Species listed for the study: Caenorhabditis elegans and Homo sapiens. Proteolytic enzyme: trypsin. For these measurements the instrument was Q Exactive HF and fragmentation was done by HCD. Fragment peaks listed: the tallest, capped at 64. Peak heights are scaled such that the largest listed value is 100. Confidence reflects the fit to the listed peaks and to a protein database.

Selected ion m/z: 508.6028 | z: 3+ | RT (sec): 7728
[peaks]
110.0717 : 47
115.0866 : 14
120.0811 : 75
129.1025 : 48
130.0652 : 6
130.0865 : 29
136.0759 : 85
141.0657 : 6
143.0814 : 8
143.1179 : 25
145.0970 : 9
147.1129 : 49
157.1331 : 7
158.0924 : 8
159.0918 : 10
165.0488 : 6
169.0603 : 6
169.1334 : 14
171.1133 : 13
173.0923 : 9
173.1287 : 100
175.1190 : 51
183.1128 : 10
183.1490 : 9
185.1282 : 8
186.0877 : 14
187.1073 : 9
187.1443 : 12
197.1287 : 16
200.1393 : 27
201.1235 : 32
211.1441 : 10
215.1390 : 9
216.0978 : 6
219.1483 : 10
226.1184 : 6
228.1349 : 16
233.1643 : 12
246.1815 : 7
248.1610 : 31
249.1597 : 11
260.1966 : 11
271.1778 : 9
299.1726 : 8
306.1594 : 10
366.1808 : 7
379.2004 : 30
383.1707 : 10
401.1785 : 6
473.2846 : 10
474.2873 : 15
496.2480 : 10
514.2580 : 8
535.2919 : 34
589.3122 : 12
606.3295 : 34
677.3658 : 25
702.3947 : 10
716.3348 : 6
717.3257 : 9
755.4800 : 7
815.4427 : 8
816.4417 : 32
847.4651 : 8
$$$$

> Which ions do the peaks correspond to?
129.1025 is y1-H2O, 130.0865 is y1-NH3, 136.0759 is imm Y, 147.1129 is y1, 158.0924 is a2, 169.0603 is b2-NH3, 186.0877 is b2, 228.1349 is internal-AGV, 248.1610 is y2, 299.1726 is internal-AAGV, 379.2004 is y3, 383.1707 is b4-H2O, 401.1785 is b4, 496.2480 is b5-H2O, 514.2580 is b5, 535.2919 is y5, 606.3295 is y6, 677.3658 is y7, 716.3348 is b7-H2O, 717.3257 is b7-NH3, 847.4651 is y9

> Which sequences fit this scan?
  ANNTIYGLAAGVMTK | 99%

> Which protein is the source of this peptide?
Aldehyde dehydrogenase domain-containing protein (alh-1, Q20780, Caenorhabditis elegans), residues 430 to 444.